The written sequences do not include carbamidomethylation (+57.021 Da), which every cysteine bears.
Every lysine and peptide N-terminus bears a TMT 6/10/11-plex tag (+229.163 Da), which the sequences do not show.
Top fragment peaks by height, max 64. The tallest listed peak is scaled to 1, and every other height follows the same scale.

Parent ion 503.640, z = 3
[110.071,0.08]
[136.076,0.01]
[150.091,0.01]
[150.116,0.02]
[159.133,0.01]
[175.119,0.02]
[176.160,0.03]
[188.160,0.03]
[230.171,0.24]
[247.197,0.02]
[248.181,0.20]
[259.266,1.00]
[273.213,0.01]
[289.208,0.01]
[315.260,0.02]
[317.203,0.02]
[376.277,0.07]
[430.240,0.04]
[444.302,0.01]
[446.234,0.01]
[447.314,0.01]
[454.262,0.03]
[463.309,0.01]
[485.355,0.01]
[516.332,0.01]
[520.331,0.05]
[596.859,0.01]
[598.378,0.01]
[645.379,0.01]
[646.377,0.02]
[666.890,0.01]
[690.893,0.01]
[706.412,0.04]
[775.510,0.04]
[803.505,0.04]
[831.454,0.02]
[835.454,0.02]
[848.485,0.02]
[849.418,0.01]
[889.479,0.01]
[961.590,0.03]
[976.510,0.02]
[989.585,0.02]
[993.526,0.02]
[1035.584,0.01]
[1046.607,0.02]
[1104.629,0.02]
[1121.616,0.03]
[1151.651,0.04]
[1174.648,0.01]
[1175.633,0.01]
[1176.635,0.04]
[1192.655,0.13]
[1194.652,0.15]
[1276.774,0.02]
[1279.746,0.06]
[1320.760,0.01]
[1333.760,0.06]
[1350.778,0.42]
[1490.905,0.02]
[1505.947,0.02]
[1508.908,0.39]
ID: SKEWGSK [90%]
Modified residues: only the fixed ones; Elemental formula: C60[13C]12H116N13[15N]3O18; Theoretical neutral mass: 1507.8967 Da; Protein match: Spore coat protein GerQ (gerQ, P39620); Residues: 120-126; Species: Bacillus subtilis; Observed mass: 1507.898 Da; Cleavage: one end was not made by the enzyme
Fragment assignments:
  230.171 intact tag
  289.208 a1+
  317.203 b1+
  376.277 y1+
  463.309 y2+
  520.331 y3+
  596.859 y6++
  706.412 y4+
  775.510 a3+
  803.505 b3+
  835.454 y5+
  961.590 a4+
  989.585 b4+
  1046.607 b5+
  1508.908 p+

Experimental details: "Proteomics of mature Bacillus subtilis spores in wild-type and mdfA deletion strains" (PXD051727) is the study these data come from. Taxon: Bacillus subtilis PY79. Experimental condition: strain: PY79; material: mature spores; extract: high pH reversed-phase peptide fraction; fraction: 7. Proteins were cut into peptides with trypsin. Instrument used: Orbitrap Fusion.